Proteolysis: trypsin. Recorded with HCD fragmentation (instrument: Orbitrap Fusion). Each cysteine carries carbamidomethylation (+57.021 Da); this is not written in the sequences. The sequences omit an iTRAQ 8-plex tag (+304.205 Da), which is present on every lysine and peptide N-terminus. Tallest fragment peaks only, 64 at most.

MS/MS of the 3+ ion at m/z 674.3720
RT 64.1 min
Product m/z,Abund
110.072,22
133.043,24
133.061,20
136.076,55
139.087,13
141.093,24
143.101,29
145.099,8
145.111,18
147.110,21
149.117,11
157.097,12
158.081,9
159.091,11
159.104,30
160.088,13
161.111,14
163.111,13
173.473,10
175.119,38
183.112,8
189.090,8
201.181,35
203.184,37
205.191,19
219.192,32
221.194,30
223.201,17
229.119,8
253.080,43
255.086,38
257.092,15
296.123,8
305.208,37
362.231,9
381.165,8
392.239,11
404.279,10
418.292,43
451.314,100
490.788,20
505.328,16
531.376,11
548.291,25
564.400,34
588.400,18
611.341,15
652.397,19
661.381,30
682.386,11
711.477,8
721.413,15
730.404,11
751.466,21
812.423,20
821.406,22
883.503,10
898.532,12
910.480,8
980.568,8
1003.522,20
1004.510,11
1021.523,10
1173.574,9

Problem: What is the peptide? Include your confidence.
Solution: {"GGELCLSMASFLK": "confident, 99%"}

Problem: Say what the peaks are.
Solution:
- 451.314: y1
- 564.400: y2
- 711.477: y3
- 362.231: b1
- 548.291: b3
- 661.381: b4
- 821.406: b5
- 1021.523: b7
- 1003.522: b7-H2O
- 133.043: imm. C(cam)
- 305.208: tag ion

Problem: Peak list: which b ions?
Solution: b1, b3, b4, b5 and b7.

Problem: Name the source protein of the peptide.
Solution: Acyl-CoA thioesterase 2 (A0A8D0R351), residues 299 to 311; it is shared, with other genes numbering 5.